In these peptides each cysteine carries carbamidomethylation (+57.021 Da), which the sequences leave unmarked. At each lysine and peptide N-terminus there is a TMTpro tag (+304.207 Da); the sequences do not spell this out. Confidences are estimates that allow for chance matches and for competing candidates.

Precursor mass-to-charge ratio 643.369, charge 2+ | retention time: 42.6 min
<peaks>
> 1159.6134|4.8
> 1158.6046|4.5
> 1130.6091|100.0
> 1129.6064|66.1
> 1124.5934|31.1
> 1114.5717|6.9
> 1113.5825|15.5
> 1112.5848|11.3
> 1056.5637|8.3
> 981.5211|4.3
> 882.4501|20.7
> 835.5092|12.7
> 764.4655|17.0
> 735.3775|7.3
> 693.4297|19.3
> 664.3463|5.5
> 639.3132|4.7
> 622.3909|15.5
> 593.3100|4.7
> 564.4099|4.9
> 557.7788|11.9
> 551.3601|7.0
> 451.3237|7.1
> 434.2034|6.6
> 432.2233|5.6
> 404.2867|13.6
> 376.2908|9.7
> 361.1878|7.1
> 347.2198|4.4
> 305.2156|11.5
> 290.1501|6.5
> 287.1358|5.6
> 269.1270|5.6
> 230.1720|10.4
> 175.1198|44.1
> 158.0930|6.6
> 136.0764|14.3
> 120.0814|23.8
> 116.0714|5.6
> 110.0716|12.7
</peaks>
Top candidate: VFAAAAFER - 0.99
Molecular formula: C54[13C]7H93N13[15N]2O15 | Theoretical neutral mass: 1284.7151 Da | Explained intensity: 42% | Bond coverage: 7 of 8 | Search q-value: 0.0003 | Source protein: EPM2A-interacting protein 1 (Epm2aip1, Q8VEH5) | Protein positions: 404-412 | Precursor neutral mass: 1284.723 Da | Residues whose order the peaks leave open: F7-E8
Matched peaks:
  120.0814 imm. F
  158.0930 y1-NH3
  175.1198 y1
  287.1358 y2-NH3
  290.1501 internal FAA
  305.2156 tag ion
  361.1878 internal FAAA
  376.2908 a1
  404.2867 b1
  434.2034 y3-NH3
  551.3601 b2
  593.3100 y5
  622.3909 b3
  664.3463 y6
  693.4297 b4
  735.3775 y7
  764.4655 b5
  835.5092 b6
  882.4501 y8

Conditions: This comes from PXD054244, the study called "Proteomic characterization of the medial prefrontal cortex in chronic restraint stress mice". Sampled organism(s): Mus musculus. Sample details: material: medial prefrontal cortex. Proteins were cut into peptides with trypsin. Mass spectrometer: Orbitrap Fusion Lumos.